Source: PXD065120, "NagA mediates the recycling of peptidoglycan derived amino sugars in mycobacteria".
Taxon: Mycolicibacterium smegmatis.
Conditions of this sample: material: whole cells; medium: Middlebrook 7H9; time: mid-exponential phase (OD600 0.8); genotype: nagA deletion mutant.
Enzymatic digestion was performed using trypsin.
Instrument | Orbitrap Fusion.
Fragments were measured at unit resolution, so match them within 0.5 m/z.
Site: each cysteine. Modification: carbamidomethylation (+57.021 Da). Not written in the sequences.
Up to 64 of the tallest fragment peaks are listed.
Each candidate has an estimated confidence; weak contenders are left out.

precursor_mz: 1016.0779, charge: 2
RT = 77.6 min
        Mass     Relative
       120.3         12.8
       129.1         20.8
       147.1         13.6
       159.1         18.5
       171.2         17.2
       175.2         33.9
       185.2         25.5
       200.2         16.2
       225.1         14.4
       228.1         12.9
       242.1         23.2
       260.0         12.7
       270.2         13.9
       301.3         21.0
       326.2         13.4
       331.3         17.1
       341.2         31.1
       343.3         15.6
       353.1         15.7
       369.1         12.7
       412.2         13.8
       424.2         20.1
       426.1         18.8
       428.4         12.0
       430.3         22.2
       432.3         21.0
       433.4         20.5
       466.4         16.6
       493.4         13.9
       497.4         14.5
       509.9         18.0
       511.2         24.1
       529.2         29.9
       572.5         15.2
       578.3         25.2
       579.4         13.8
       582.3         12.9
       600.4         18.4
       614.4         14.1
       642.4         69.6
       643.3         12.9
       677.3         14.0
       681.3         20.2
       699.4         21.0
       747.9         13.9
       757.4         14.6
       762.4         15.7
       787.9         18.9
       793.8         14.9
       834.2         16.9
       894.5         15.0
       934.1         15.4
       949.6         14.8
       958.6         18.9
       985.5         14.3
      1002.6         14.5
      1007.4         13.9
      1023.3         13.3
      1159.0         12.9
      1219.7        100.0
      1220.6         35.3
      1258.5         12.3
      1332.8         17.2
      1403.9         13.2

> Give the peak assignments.
ion	m/z
a2+ or y1-H2O+	129.1
y1+	147.1
y2-H2O+	200.2
a3+	242.1
b3+	270.2
y3+	331.3
a5+	430.3
y4+	432.3
b6-H2O+	511.2
b6+	529.2
a7+	600.4
y6+	642.4
y6+ isotope	643.3
b8-H2O+	681.3
b8+	699.4
y7+	757.4
y8+	894.5
y11+	1219.7
y11+ isotope	1220.6
y12+	1332.8
y13+	1403.9

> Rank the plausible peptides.
VGLSTAVALPVEHDPITLAK - firm

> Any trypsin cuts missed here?
Missed sites: 0.

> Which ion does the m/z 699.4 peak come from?
m/z 699.4 is due to b8+, that is, the first 8 residues (VGLSTAVA), charge 1+.

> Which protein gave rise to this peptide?
Luciferase-like domain-containing protein (MSMEG_5520, A0R3L9), residues 80 to 99.